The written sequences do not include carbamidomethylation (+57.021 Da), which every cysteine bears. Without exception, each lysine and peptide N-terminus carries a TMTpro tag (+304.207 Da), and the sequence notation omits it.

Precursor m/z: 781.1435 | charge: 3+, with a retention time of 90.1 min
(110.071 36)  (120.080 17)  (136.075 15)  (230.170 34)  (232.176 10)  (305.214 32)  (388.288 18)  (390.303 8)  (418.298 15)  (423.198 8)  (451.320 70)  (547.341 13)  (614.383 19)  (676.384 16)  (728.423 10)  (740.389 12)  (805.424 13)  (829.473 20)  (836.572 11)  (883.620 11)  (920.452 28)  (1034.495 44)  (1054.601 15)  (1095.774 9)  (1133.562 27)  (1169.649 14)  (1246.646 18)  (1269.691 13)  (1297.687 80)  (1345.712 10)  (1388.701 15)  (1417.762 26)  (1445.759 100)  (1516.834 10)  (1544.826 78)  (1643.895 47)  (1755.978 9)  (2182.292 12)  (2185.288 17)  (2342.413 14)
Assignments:
ion	m/z
y1 +K	451.320
y2 +K	883.620
y4 +VL	1095.774
b1 +L	418.298
b2 +E	547.341
b3 +E	676.384
b4 +E	805.424
b5 +D	920.452
b6 +N	1034.495
b7 +V	1133.562
b8 +L	1246.646
b9 +V	1345.712
a1	390.303
whole tag	305.214
Best candidate: LEEEDNVLVLKK
Confidence in the match: high, 99%
Monoisotopic mass: 2340.4086 Da | Bonds covered: 11 of 11 | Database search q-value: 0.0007 | Protein's organism: Mus musculus | Precursor neutral mass: 2340.409 Da | Residues the ladder does not order: none

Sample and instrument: The sample is from Mus musculus. Experimental condition: material: chondrocytes; extract: total protein (unenriched); fraction: 04. Cleaved with trypsin. These spectra were measured on Orbitrap Fusion Lumos.